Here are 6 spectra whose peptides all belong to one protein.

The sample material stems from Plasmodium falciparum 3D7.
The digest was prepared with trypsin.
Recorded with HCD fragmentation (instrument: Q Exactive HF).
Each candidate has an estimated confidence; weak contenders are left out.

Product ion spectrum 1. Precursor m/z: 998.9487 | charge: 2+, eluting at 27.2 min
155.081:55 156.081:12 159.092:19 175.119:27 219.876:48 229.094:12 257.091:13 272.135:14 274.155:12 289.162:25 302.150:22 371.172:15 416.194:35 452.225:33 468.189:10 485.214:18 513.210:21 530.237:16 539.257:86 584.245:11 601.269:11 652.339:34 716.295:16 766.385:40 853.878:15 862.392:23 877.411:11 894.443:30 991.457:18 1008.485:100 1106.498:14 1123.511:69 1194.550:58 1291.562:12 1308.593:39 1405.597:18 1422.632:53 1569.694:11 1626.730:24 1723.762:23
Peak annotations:
mz,ion
175.119,y1
289.162,y2
452.225,y3
539.257,y4
652.339,y5
766.385,y6
894.443,y7
1008.485,y8
1123.511,y9
1194.550,y10
1308.593,y11
1422.632,y12
1569.694,y13
1626.730,y14
862.392,y15^2+
371.172,b3
272.135,y2-NH3
877.411,y7-NH3
991.457,y8-NH3
1291.562,y11-NH3
1405.597,y12-NH3
853.878,y15-NH3^2+
155.081,int. PG
229.094,int. NN
302.150,int. PGF
416.194,int. PGFN
530.237,int. PGFNN
601.269,int. PGFNNA
159.092,W immonium
Possible sequences:
* WSPGFNNADNQNLSYNR (prob. 99%)

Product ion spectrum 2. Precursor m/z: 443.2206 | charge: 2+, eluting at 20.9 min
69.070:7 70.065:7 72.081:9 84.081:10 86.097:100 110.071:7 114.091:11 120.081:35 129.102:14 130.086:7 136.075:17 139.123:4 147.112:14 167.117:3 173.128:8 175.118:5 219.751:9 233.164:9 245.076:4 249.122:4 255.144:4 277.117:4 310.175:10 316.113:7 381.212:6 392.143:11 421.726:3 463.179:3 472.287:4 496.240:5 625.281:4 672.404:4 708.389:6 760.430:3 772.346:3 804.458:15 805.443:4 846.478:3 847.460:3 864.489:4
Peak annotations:
mz,ion
147.112,y1
310.175,y2
381.212,y3
496.240,y4
625.281,y5
772.346,y6
129.102,y1-H2O
130.086,y1-NH3
233.164,a2
245.076,int. ED
249.122,int. FE-CO
277.117,int. FE
316.113,int. EDA
392.143,int. FED
463.179,int. FEDA
84.081,K-NH3 immonium
86.097,L/I immonium
120.081,F immonium
136.075,Y immonium
Possible sequences:
* IFEDAYK (prob. 99%)

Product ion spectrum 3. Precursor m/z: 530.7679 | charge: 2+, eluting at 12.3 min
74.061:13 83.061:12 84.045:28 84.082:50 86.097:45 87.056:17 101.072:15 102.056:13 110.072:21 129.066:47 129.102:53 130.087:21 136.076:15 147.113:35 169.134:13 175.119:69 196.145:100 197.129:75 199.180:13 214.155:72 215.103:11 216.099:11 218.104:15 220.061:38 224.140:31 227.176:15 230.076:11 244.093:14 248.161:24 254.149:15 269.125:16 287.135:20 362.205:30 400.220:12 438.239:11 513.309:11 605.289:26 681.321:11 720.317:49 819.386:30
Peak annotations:
mz,ion
147.113,y1
248.161,y2
362.205,y3
605.289,y5
720.317,y6
819.386,y7
129.102,y1-H2O
130.087,y1-NH3
224.140,b2-H2O
438.239,b4-H2O
681.321,b6-H2O
101.072,a1
214.155,a2
74.061,T immonium
84.045,E-H2O immonium
84.082,K-NH3 immonium
86.097,L/I immonium
87.056,N immonium
102.056,E immonium
Possible sequences:
* QIVDNENTK (prob. 99%)

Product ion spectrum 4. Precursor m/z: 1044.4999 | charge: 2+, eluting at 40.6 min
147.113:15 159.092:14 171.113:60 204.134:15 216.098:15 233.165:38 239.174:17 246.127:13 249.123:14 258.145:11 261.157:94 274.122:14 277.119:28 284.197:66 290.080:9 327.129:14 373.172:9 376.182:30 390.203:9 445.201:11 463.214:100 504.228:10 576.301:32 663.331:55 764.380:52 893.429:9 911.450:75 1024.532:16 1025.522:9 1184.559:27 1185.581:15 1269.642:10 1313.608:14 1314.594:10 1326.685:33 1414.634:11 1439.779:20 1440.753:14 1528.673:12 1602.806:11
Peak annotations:
mz,ion
147.113,y1
204.134,y2
261.157,y3
376.182,y4
463.214,y5
576.301,y6
663.331,y7
764.380,y8
911.450,y9
1024.532,y10
1184.559,y11
1313.608,y12
171.113,b2
284.197,b3
445.201,y5-H2O
893.429,y9-H2O
216.098,int. NT
246.127,int. C[Carbamidomethyl]I-CO
249.123,int. FT
274.122,int. C[Carbamidomethyl]I
277.119,int. FE
290.080,int. EC[Carbamidomethyl]
373.172,int. ISDG
390.203,int. LFE
Possible sequences:
* GILFENTEC[Carbamidomethyl]IFTSISDGGK (prob. 99%)

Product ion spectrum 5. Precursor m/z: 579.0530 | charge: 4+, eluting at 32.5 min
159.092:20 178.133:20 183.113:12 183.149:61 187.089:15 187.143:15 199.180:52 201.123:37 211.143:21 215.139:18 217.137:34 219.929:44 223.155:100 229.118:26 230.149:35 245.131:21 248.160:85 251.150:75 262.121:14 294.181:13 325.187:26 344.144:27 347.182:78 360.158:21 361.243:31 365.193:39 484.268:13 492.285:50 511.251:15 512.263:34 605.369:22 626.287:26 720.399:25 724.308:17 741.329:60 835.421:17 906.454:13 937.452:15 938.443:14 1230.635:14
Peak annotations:
mz,ion
248.160,y2
361.243,y3
492.285,y4
605.369,y5
720.399,y6
835.421,y7
906.454,y8
1230.635,y11
251.150,b2
365.193,b3
512.263,b4
741.329,b6
230.149,y2-H2O
294.181,y5-H2O^2+
347.182,b3-H2O
724.308,b6-NH3
937.452,b8-H2O
938.443,b8-NH3
223.155,a2
484.268,a4
183.149,int. PI-CO
187.143,int. LT-CO
201.123,int. DL-CO
211.143,int. PI
215.139,int. LT
217.137,int. IM-CO
229.118,int. DL
245.131,int. IM
325.187,int. PIN
344.144,int. DDI
360.158,int. DIM
511.251,int. PINAD
Possible sequences:
* HINFNDLTKPINADDIMITK (prob. 99%)

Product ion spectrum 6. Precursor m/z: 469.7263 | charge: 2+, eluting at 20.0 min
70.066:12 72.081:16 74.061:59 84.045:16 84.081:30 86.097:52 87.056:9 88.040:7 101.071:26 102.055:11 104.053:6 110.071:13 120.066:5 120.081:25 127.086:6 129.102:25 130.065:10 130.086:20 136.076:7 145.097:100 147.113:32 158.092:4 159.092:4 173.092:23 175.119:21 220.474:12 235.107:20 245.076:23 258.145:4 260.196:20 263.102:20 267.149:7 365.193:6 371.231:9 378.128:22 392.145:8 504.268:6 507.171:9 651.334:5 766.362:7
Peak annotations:
mz,ion
147.113,y1
260.196,y2
504.268,y4
651.334,y5
766.362,y6
173.092,b2
129.102,y1-H2O
130.086,y1-NH3
371.231,y3-H2O
74.061,a1
145.097,a2
235.107,int. DF-CO
245.076,int. DE
263.102,int. DF
378.128,int. DFD
392.145,int. FDE
507.171,int. DFDE
84.045,E-H2O immonium
84.081,K-NH3 immonium
86.097,L/I immonium
88.040,D immonium
102.055,E immonium
120.081,F immonium
Possible sequences:
* TADFDEIK (prob. 99%)

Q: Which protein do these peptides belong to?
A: Vesicle-fusing ATPase (PF3D7_0303000, O77313).

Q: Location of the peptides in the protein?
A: TADFDEIK (160-167), WSPGFNNADNQNLSYNR (191-207), GILFENTECIFTSISDGGK (211-229), HINFNDLTKPINADDIMITK (491-510), QIVDNENTK (559-567), IFEDAYK (620-626).

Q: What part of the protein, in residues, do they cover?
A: The coverage comes to 80 of 783 residues, or 10%.